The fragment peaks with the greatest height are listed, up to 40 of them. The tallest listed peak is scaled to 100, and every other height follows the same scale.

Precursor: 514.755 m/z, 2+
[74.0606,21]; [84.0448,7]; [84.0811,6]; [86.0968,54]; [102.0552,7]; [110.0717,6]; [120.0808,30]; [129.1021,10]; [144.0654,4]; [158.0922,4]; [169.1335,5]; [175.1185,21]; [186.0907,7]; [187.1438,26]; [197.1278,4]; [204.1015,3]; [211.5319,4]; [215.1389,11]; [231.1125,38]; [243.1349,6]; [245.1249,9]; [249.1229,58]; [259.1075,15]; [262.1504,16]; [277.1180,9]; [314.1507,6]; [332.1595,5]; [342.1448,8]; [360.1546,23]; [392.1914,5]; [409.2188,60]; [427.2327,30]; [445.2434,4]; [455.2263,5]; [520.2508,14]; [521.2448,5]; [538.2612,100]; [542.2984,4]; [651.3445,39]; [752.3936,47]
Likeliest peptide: EFTLEFSR
Est. probability: 99%
Next best: -
Mods: none; Explained intensity: 80%; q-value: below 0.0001
Annotation:
175.1185: y1 +R
262.1504: y2 +S
409.2188: y3 +F
538.2612: y4 +E
651.3445: y5 +L
752.3936: y6 +T
277.1180: b2 +EF
158.0922: y1-17
245.1249: y2-17
392.1914: y3-17
520.2508: y4-18
259.1075: b2-18
360.1546: b3-18
102.0552: a1
249.1229: a2
187.1438: internal TL-28
197.1278: internal TL-18
215.1389: internal TL
243.1349: internal LE
74.0606: immonium T
84.0448: immonium E-18
86.0968: immonium L/I
120.0808: immonium F

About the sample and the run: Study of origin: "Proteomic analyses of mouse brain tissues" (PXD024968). Sample origin: Mus musculus. Peptides were produced with trypsin as the protease. Mass spectrometer Q Exactive HF, fragmentation HCD.